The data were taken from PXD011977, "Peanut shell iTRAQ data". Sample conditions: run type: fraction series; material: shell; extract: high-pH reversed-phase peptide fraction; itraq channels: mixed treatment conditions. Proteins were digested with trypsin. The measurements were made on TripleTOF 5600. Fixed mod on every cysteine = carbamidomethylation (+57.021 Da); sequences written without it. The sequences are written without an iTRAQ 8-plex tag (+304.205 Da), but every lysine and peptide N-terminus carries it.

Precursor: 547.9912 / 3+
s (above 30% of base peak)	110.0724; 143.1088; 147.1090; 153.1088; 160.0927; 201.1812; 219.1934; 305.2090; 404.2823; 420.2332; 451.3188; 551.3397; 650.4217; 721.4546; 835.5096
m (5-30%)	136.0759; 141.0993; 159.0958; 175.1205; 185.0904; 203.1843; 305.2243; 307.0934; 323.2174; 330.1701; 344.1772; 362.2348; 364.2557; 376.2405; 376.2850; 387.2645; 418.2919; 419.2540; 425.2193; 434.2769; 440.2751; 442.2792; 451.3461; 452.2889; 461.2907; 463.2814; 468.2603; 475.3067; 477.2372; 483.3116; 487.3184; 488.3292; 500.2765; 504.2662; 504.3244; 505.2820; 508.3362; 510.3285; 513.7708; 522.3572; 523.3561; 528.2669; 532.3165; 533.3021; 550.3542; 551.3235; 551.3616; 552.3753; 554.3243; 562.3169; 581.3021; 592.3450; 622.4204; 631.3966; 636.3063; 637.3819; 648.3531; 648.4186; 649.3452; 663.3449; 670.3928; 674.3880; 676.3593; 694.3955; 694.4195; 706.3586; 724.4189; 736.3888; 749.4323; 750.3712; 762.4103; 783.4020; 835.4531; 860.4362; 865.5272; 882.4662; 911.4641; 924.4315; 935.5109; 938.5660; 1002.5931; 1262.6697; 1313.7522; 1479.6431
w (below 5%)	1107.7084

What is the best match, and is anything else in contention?
VFVANIGDAK 0.99

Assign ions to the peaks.
376.2850 (a_1) | 404.2823 (b_1) | 451.3188 (y_1) | 522.3572 (y_2) | 523.3561 (a_2) | 622.4204 (a_3) | 637.3819 (y_3) | 650.4217 (b_3) | 694.3955 (y_4) | 721.4546 (b_4) | 835.5096 (b_5)

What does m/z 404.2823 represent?
m/z 404.2823 is labelled b_1, which refers to the first residue (V), charge 1+.

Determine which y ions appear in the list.
y1, y2, y3 and y4.

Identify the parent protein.
PPM-type phosphatase domain-containing protein (Ahy_B05g075247, A0A444Z0V3), residues 165 to 174 (shared; other genes: 1).